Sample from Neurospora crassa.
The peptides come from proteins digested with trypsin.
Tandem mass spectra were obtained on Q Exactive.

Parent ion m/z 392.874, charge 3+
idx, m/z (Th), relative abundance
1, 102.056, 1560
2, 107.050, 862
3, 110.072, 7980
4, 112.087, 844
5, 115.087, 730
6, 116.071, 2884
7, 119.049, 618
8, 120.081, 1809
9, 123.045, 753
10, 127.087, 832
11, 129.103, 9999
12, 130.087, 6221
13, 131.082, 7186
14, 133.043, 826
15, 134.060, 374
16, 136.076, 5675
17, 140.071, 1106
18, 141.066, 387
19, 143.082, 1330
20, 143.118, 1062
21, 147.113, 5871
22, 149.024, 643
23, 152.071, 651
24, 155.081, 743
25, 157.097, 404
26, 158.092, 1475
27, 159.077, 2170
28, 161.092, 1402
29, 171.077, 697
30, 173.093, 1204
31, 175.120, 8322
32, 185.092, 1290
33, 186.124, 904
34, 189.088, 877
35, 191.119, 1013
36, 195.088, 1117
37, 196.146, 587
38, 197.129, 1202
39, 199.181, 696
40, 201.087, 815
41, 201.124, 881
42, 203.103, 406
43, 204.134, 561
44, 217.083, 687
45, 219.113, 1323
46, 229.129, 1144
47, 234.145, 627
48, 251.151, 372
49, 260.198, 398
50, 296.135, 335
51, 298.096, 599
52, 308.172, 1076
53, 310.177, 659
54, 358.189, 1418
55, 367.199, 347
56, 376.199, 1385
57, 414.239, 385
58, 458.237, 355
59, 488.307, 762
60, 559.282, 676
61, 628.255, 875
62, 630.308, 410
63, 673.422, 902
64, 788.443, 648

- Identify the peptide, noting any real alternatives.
  SAETDGKDLIK [confident, 99%]

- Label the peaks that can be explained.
  immonium E at 102.056; y1-H2O at 129.103; y1-NH3 at 130.087; a2 at 131.082; b2-H2O at 141.066; y1 at 147.113; b2 at 159.077; y2 at 260.198; y4 at 488.307; y6 at 673.422; y7 at 788.443